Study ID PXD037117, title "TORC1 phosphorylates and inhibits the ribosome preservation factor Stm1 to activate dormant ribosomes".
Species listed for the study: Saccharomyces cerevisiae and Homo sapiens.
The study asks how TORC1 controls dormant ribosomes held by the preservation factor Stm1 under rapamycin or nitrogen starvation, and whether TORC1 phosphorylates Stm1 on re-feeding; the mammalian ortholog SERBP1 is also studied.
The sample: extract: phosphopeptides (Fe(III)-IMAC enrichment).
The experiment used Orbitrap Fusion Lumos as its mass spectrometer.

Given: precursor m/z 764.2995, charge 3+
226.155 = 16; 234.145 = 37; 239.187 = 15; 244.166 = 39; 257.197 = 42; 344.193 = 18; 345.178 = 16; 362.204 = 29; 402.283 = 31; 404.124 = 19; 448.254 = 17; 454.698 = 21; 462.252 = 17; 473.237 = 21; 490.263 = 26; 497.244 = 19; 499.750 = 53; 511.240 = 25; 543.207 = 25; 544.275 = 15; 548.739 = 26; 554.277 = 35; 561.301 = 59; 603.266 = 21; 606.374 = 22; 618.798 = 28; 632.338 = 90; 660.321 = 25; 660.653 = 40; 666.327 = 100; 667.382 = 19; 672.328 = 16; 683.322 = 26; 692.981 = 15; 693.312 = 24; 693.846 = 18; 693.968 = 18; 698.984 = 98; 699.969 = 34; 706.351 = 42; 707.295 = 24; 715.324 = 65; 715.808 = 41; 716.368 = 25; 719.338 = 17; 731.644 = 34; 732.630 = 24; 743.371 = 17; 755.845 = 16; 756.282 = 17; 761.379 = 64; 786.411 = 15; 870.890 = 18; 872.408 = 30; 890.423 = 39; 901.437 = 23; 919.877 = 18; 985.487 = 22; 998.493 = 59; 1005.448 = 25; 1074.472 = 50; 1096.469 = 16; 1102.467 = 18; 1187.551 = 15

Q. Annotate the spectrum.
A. 234.145 (y2), 239.187 (b2-H2O), 257.197 (b2), 344.193 (y3-H2O), 345.178 (y3-NH3), 362.204 (y3), 454.698 (b8-H3PO4²⁺), 473.237 (y4-NH3), 490.263 (y4), 511.240 (b9-H3PO4²⁺), 544.275 (y5-NH3), 561.301 (y5), 632.338 (y6), 731.644 (parent-H3PO4³⁺), 743.371 (y7-H2O), 761.379 (y7), 872.408 (y8-H2O), 890.423 (y8), 1005.448 (y9), 1074.472 (y10-H3PO4), 1187.551 (y11-H3PO4)

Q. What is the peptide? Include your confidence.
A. KKS(ph)KGDS(ph)DIS(ph)DEEAAQQSK (confidence 99%)